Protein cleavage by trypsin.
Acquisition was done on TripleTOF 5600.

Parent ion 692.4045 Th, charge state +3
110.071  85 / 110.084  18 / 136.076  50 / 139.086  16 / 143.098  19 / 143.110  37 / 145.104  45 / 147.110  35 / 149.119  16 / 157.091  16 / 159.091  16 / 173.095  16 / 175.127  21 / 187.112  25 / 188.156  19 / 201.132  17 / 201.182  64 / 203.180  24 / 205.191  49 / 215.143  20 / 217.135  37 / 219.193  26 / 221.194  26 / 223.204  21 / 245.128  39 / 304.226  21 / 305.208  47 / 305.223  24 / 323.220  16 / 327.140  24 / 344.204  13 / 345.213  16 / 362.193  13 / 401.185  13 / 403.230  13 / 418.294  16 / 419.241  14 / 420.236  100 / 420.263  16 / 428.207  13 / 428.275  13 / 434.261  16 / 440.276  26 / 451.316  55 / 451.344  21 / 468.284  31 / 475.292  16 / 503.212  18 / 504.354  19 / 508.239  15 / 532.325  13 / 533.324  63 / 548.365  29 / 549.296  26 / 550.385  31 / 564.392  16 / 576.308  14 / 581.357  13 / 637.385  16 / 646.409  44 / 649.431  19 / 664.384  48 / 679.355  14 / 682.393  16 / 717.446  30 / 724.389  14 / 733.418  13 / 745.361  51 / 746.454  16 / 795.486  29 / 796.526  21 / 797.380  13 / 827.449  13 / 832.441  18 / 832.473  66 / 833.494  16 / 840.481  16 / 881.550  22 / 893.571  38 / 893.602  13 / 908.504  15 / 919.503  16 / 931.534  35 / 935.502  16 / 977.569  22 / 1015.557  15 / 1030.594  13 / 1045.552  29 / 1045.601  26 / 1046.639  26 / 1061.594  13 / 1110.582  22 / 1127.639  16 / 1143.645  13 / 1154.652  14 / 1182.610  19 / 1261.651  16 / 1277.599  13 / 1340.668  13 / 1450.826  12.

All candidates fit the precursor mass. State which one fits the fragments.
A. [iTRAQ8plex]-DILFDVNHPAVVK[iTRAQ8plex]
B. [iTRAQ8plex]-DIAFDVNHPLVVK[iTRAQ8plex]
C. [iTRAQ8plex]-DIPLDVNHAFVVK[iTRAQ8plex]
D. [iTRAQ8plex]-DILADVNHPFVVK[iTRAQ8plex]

Answer: D
Looking at matched b and y ions, we get 6 for A, 4 for B, 5 for C and 11 for D.

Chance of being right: 99%
Marked peaks:
451.316,y1
550.385,y2
796.526,y4
893.571,y5
420.236,b1
533.324,b2
646.409,b3
717.446,b4
832.473,b5
931.534,b6
1045.601,b7
1127.639,y7-NH3
110.071,Imm-H